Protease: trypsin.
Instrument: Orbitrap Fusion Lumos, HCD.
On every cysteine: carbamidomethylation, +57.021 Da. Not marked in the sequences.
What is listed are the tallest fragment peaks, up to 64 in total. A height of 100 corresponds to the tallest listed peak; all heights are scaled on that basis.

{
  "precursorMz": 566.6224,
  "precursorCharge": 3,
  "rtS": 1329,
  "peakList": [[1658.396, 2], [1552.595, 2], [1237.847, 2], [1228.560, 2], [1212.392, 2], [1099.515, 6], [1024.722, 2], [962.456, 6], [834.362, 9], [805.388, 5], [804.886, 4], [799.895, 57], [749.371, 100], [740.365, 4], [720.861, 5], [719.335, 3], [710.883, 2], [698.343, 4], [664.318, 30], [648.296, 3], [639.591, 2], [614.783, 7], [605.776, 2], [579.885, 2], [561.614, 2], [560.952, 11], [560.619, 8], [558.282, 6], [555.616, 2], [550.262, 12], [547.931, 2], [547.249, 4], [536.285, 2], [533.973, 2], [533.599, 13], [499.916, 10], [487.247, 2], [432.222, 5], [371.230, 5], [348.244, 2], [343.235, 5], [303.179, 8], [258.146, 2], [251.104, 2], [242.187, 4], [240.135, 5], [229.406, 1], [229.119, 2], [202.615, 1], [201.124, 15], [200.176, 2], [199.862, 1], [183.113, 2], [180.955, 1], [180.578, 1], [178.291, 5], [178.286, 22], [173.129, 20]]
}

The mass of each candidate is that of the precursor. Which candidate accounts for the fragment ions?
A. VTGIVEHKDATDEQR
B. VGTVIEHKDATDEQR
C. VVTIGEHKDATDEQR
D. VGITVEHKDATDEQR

Option A.

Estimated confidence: secure
Peaks accounted for: {"173.129": "a2", "183.113": "b2-18", "201.124": "b2", "229.119": "int. VE", "240.135": "b3-18", "258.146": "b3", "303.179": "y2", "343.235": "a4", "371.230": "b4", "432.222": "y3", "499.916": "y13^3", "533.599": "y14^3", "547.249": "y4", "550.262": "y9^2", "560.619": "precursor-18^3", "560.952": "precursor-18^3 isotope", "605.776": "y10-18^2", "614.783": "y10^2", "648.296": "y5", "664.318": "y11^2", "698.343": "b13^2", "719.335": "y6", "720.861": "y12^2", "740.365": "y13-18^2", "749.371": "y13^2", "799.895": "y14^2", "834.362": "y7", "962.456": "y8", "1099.515": "y9", "1228.560": "y10"}